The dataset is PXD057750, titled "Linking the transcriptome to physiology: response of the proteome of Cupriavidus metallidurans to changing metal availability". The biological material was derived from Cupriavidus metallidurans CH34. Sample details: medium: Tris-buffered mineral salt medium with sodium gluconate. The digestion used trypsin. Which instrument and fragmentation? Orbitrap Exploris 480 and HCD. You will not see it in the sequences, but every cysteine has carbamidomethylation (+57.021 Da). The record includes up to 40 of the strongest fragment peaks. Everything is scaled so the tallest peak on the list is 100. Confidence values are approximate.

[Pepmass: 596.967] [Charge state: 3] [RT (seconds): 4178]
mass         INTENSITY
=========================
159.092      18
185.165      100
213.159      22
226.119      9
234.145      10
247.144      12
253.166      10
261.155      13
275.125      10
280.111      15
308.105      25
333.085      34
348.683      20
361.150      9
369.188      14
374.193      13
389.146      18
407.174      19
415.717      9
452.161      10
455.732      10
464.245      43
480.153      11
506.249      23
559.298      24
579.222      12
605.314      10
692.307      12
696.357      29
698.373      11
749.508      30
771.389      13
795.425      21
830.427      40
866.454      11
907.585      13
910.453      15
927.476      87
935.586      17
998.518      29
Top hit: LVGDCFVAPPQVHHVN, 0.99
Theoretical neutral mass: 1787.8777 Da; Matched intensity: 74%; Cleavages seen: 8 of 15; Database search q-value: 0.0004; Species: Cupriavidus metallidurans; Neutral mass: 1787.879 Da; Cleavage: one end was not made by the enzyme
Labelled peaks: 369.188 [y3] | 506.249 [y4] | 605.314 [y5] | 830.427 [y7] | 415.717 [y7²⁺] | 927.476 [y8] | 464.245 [y8²⁺] | 998.518 [y9] | 213.159 [b2] | 692.307 [b6] | 910.453 [y8-NH3] | 455.732 [y8-NH3²⁺] | 185.165 [a2] | 226.119 [int PQ] | 247.144 [int FV] | 275.125 [int HH] | 280.111 [int CF-CO] | 308.105 [int CF] | 333.085 [int GDC] | 374.193 [int VHH] | 407.174 [int CFV] | 480.153 [int GDCF] | 559.298 [int PPQVH] | 696.357 [int PPQVHH] | 698.373 [int PQVHHV]